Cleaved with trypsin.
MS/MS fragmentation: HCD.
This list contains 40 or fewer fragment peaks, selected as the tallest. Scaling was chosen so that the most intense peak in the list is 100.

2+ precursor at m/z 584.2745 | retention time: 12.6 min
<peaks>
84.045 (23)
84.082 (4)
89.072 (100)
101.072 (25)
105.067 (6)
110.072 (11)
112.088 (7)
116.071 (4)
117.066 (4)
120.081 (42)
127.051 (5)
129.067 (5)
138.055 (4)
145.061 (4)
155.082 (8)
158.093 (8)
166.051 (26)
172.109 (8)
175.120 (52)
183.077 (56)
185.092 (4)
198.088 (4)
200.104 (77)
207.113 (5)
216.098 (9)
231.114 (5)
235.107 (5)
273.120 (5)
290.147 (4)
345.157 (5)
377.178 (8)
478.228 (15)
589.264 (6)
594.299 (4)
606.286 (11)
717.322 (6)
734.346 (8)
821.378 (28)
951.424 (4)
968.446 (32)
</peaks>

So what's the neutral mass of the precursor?
By the relation M = (m/z − 1.00728) × 2, M is 1166.534 Da.

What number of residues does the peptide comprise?
10 residues in total.

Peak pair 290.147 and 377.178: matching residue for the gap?
Peak-to-peak difference 87.031; matches serine (S), residue mass 87.032.

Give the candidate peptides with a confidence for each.
AQFSQQTSDR [confident]

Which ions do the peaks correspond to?
175.120	y1+ +R
290.147	y2+ +D
377.178	y3+ +S
478.228	y4+ +T
606.286	y5+ +Q
734.346	y6+ +Q
821.378	y7+ +S
968.446	y8+ +F
200.104	b2+ +AQ
158.093	y1-NH3+
273.120	y2-NH3+
589.264	y5-NH3+
717.322	y6-NH3+
951.424	y8-NH3+
183.077	b2-NH3+
172.109	a2+
198.088	internal SQ-H2O
207.113	internal FS-CO
216.098	internal SQ
235.107	internal FS
84.045	imm Q-NH3
101.072	imm Q
112.088	imm R-NH3
120.081	imm F

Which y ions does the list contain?
y1, y2, y3, y4, y5, y6, y7 and y8.

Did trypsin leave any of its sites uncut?
Zero.